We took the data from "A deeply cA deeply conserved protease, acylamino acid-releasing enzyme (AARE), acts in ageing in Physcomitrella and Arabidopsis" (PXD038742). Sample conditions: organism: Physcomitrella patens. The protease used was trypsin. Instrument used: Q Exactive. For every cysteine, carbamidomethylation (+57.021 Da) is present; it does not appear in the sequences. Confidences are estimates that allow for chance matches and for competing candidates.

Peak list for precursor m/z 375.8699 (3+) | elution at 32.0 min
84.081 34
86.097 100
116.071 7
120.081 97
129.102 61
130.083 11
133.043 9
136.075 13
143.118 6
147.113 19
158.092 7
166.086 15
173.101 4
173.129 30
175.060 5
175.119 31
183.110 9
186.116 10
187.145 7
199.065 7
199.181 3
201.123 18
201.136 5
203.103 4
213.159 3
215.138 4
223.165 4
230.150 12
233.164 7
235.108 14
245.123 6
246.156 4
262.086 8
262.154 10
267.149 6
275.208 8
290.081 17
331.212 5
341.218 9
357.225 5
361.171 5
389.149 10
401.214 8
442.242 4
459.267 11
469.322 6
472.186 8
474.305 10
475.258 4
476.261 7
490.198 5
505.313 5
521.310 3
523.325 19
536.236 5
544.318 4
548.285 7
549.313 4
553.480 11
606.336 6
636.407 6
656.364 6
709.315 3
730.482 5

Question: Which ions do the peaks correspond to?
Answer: 84.081 is imm K-NH3, 86.097 is imm L/I, 120.081 is imm F, 129.102 is y1-H2O, 133.043 is a1, 147.113 is y1, 262.086 is a2, 275.208 is y2, 290.081 is b2, 389.149 is b3, 472.186 is b4-H2O, 490.198 is b4, 505.313 is y4-H2O, 523.325 is y4, 636.407 is y5

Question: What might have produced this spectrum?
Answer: CEVTLFTKK
Confidence: near certain

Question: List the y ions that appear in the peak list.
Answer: y1, y2, y4 and y5.

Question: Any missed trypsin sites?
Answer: Yes; the enzyme missed 1, after K8.

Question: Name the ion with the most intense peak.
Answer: Peak m/z 86.097 -> imm L/I: the immonium ion of leucine or isoleucine.

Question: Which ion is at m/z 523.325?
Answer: m/z 523.325, ion y4, the last 4 residues (FTKK), charge 1+.